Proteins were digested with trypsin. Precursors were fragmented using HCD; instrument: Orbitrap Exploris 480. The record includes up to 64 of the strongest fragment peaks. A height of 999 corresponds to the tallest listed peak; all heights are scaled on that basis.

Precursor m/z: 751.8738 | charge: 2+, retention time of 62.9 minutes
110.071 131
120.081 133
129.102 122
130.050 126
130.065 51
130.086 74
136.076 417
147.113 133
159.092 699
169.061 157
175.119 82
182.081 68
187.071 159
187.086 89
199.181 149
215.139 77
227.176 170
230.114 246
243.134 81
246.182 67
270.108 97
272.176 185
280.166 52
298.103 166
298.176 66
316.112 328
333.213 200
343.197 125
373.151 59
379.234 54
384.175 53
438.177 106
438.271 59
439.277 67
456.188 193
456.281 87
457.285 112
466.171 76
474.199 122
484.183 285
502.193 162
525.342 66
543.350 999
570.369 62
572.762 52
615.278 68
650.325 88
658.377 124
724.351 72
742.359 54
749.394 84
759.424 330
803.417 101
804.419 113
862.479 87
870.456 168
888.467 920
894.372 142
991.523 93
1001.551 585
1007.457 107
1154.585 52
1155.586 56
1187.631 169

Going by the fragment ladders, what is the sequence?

The precursor ion at m/z 751.8738 carries charge 2+, so its neutral mass is 1501.733 Da.

y ladder (C-terminus first), start = water + proton (19.018):
y1 147.113: +128.095 = K
y2 246.182: +99.069 = V
y3 333.213: +87.031 = S
y5 543.350: +210.137 = a gap that fits L/I + P (order open)
y6 658.377: +115.027 = D
y7 759.424: +101.047 = T
y8 888.467: +129.043 = E
y9 1001.551: +113.084 = L/I
y10 1187.631: +186.080 = W
How far from the last y ion to MH+? 315.11 = a gap that fits E + W (order open)

The b-ion series, read from the N-terminus, with a start of 1.007 (one proton):
b? 187.071: +186.064 = a gap that fits W, or A + D, or E + G (order open)
b? 316.112: +129.041 = E
b? 502.193: +186.081 = W
b? 615.278: +113.085 = L/I

Result: [gap 186.064]EWLETD[gap 210.137]SVK, incomplete where a mass is shown. Any L could be I.

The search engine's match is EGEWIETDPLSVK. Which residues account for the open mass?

EG accounts for the 186.064 gap (calc. 186.064).
PL accounts for the 210.137 gap (calc. 210.137).
Its calculated mass is 1501.730 Da, and the precursor gives 1501.733.

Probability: 99%
Labelled peaks:
- 543.350: y5
- 888.467: y8
- 159.092: imm. W
- 1001.551: y9
- 759.424: y7
- 316.112: b3
- 484.183: b4-H2O
- 333.213: y3
- 1187.631: y10
- 870.456: y8-H2O
- 298.103: b3-H2O
- 502.193: b4
- 187.071: b2
- 169.061: b2-H2O
- 147.113: y1
- 658.377: y6
- 129.102: y1-H2O
- 474.199: a4
- 650.325: y11-NH3++
- 243.134: internal IE
- 215.139: internal IE-CO
- 130.086: y1-NH3
- 615.278: b5
- 246.182: y2
- 298.176: internal PLS
- 525.342: y5-H2O
- 373.151: internal GEW
- 280.166: internal PLS-H2O
Likely also present: SSATYELVFDNVR/2 at m/z 750.87, with y1 175.119, y6 749.394, y7 862.479, y8 991.523, y9 1154.585